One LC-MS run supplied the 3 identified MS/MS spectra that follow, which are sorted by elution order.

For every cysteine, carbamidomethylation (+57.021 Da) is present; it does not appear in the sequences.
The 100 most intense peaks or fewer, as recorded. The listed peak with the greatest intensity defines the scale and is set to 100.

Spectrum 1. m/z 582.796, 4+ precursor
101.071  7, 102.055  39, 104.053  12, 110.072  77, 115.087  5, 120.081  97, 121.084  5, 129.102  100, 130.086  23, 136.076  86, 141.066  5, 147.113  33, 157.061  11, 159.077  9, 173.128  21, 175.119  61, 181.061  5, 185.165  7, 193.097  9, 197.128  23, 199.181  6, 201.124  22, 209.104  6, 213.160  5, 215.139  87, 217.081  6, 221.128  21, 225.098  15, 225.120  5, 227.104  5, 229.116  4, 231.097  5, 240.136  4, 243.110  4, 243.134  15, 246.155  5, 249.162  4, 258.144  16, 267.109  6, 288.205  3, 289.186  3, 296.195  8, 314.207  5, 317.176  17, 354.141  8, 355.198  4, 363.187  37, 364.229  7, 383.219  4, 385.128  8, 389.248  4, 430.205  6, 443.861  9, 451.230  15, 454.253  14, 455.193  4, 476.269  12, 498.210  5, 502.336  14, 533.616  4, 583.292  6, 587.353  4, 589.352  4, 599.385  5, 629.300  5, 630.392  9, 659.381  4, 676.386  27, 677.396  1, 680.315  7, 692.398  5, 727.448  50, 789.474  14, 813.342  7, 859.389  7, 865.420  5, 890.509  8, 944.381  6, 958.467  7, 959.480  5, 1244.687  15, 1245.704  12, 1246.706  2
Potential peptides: {"ELLEDAM[Oxidation]EHPEKYPQLTIR": "firm"}
Calculated mass: 2327.1467 Da
Intensity explained: 40%
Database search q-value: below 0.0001
From protein: Formate acetyltransferase (pflB, A0AAE6IX37)
Matched peaks: 215.14 a2, 136.08 imm(Y), 110.07 imm(H), 175.12 y1, 727.45 y6, 102.06 a1, 243.13 b2, 1244.69 y10, 502.34 y4, 104.05 imm(M), 630.39 y5, 890.51 y7, 364.23 y6++, 101.07 imm(Q), 225.12 b2-H2O, 383.22 y9+++, 355.20 int. PEK, 389.25 y3, 288.21 y2
Probable co-eluting peptide: FKSHETEVLSLISEK, 3+, precursor 582.98. Ions: 147.11 y1, 363.19 y3, 476.27 y4, 589.35 y5, 629.30 b5, 676.39 y6, 789.47 y7, 859.39 b7, 958.47 b8

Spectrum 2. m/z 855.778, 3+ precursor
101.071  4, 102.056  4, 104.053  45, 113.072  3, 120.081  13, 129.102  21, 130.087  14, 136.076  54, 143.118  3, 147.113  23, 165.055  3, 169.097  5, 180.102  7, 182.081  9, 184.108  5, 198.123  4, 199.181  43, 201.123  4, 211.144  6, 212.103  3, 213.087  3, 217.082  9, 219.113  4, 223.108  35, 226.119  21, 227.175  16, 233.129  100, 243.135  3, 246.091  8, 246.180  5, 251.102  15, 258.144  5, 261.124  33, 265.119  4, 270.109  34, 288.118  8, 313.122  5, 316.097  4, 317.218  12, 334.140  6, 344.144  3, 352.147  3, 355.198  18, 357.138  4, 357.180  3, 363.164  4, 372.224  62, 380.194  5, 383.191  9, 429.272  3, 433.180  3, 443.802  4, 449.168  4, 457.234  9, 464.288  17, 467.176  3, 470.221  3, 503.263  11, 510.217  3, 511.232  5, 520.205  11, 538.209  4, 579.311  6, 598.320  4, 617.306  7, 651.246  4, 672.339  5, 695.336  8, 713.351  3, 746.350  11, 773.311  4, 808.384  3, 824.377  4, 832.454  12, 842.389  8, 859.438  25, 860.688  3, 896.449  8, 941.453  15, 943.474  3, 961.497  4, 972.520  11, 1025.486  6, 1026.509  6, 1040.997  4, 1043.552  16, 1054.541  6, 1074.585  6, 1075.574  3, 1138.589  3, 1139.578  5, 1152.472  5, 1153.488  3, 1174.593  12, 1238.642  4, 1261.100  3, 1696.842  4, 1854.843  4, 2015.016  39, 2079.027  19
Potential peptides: {"ILPYPGDISKDEVIEGM[Oxidation]IDFAVK": "firm"}
Calculated mass: 2564.3084 Da
Intensity explained: 36%
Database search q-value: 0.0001
From protein: Oxidoreductase, short chain dehydrogenase/reductase family protein (FUT82_04375, A0A0B7GW07)
Matched peaks: 136.08 imm(Y), 104.05 imm(M), 199.18 a2, 270.11 int. PGD, 147.11 y1, 129.10 y1-H2O, 2079.03 y19, 464.29 y4, 227.18 b2, 130.09 y1-NH3, 120.08 imm(F), 832.45 y8-CH4SO, 317.22 y3, 383.19 int. PGDI, 896.45 y8, 334.14 int. DFA, 1074.59 y10-CH4SO, 579.31 y5, 1025.49 y9, 246.18 y2, 598.32 int. PGDISK, 102.06 imm(E), 961.50 y9-CH4SO, 1696.84 y15, 1138.59 y10, 470.22 int. PGDIS, 344.14 int. DEV
Probable co-eluting peptide: SYTDAMAILENMPQK, 2+, precursor 856.41. Ions: 251.10 b2, 352.15 b3, 372.22 y3, 467.18 b4, 503.26 y4, 538.21 b5, 617.31 y5, 746.35 y6, 859.44 y7, 972.52 y8, 1043.55 y9, 1174.59 y10

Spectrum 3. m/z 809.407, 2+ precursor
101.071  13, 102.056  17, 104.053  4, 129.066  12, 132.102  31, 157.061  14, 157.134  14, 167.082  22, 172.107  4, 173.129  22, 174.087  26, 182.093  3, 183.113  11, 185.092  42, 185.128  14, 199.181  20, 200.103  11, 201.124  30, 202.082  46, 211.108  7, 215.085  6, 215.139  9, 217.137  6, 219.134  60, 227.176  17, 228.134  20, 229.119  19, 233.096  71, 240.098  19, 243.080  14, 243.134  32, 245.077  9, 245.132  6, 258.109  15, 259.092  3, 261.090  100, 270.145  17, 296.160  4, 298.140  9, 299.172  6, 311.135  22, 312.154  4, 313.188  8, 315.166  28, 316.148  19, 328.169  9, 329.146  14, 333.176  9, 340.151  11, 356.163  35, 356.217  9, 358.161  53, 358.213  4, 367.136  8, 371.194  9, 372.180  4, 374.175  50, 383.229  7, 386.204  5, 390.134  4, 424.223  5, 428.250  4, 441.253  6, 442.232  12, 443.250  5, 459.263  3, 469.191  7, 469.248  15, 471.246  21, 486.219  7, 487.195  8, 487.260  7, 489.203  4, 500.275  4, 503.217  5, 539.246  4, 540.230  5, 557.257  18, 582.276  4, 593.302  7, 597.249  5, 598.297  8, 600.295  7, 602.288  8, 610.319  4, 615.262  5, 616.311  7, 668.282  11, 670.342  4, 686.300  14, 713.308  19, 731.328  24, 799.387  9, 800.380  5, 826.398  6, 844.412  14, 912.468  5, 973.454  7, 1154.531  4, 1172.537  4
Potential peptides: {"EMLLEDLEQALNSL": "firm"}
Calculated mass: 1616.7967 Da
Intensity explained: 72%
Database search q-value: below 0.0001
From protein: Aminotransferase class I/II-fold pyridoxal phosphate-dependent enzyme (FUT82_05765, A0AAE6IUN4)
Matched peaks: 261.09 b2, 233.10 a2, 219.13 y2, 358.16 int. LED, 374.18 b3, 202.08 int. NS, 356.16 b3-H2O, 243.13 int. LE, 132.10 y1, 201.12 y2-H2O, 315.17 y3-H2O, 174.09 int. NS-CO, 731.33 b6, 311.14 int. EQA-H2O, 471.25 int. LLED, 199.18 int. LL-CO, 228.13 int. LN, 240.10 int. EQ-H2O, 316.15 y3-NH3, 229.12 int. DL, 227.18 int. LL, 102.06 a1, 469.25 b4-H2O, 258.11 int. EQ, 243.08 b2-H2O, 844.41 b7, 185.13 int. AL, 329.15 int. EQA, 157.13 int. AL-CO, 101.07 imm(Q), 442.23 int. LEQA, 200.10 int. QA, 340.15 int. LED-H2O, 356.22 int. LLE, 215.14 int. LE-CO, 333.18 y3, 371.19 int. LEQ, 245.08 int. ED, 598.30 b5-H2O, 313.19 int. QAL, 486.22 int. DLEQ, 973.45 b8, 487.26 b4, 245.13 int. ML, 826.40 b7-H2O, 217.14 int. ML-CO, 299.17 int. ALN, 386.20 int. ALNS, 104.05 imm(M), 500.28 y5-NH3, 172.11 int. QA-CO, 428.25 y4-H2O, 1154.53 b10-H2O, 459.26 a4

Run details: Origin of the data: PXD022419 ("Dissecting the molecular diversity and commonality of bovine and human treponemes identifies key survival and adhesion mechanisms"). Sample details: material: cell pellet. Cleavage enzyme: trypsin. MS instrument: Q Exactive.